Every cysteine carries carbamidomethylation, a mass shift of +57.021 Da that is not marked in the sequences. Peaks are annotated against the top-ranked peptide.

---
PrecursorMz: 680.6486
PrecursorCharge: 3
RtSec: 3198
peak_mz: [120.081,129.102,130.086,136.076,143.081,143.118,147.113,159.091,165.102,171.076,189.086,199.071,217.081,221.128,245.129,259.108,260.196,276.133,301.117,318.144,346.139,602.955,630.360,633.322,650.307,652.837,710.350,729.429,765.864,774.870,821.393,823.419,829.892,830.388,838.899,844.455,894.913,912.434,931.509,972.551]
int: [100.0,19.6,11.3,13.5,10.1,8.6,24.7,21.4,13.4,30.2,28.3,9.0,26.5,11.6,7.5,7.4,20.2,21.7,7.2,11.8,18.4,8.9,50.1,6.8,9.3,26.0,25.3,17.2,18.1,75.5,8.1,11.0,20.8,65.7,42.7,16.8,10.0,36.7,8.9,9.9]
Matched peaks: 147.113 y1, 260.196 y2, 630.360 y5, 729.429 y6, 844.455 y7, 972.551 y8, 652.837 y12++, 710.350 y13++, 774.870 y14++, 838.899 y15++, 912.434 y16++, 217.081 b2, 129.102 y1-H2O, 130.086 y1-NH3, 765.864 y14-H2O++, 829.892 y15-H2O++, 830.388 y15-NH3++, 199.071 b2-H2O, 346.139 b3-H2O, 189.086 a2, 276.133 internal FQ, 120.081 F immonium, 159.091 W immonium
Candidate: N[Deamidated]TFQEDGSGMKDVPSWLK [99%]
PTMs: deamidation on N1
Calculated monoisotopic mass: 2038.9306 Da
Precursor error: -3.3 ppm
Bond coverage: 11 of 17
Precursor neutral mass: 2038.924 Da
Residues the ladder does not order: N1-T2, G7-M10, P14-W16

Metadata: This sample is of Homo sapiens origin. The sample was digested using trypsin. Fragmentation mode: HCD.